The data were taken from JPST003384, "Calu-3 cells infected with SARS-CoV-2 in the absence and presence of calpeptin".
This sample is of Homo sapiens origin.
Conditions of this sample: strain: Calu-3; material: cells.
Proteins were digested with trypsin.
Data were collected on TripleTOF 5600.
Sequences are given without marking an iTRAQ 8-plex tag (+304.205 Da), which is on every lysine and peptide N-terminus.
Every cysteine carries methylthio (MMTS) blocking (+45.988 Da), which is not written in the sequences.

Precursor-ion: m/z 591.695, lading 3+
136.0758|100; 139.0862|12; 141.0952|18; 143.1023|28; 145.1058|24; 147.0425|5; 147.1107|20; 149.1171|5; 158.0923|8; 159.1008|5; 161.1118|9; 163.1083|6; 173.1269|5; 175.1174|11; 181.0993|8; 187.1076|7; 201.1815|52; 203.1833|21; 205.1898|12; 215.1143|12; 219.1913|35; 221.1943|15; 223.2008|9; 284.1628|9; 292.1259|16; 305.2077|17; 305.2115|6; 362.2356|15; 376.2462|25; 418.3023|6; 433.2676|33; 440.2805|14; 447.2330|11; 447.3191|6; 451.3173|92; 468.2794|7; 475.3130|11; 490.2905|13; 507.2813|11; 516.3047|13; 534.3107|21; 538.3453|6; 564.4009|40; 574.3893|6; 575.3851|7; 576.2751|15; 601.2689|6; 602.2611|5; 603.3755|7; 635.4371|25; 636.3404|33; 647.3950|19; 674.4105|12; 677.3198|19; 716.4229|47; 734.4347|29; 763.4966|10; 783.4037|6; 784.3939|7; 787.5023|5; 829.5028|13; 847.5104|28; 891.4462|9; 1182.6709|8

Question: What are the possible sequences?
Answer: QTLSIYQALK (prob. 99%)

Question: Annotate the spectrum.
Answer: 451.3173 = y1; 564.4009 = y2; 635.4371 = y3; 763.4966 = y4; 433.2676 = b1; 534.3107 = b2; 647.3950 = b3; 734.4347 = b4; 847.5104 = b5; 516.3047 = b2-H2O; 716.4229 = b4-H2O; 829.5028 = b5-H2O; 292.1259 = int(YQ); 136.0758 = Imm-Y; 305.2115 = cleaved tag

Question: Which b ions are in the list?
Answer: b1, b2, b3, b4 and b5.

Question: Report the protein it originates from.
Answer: Plectin (PLEC, Q15149), residues 3839 to 3848.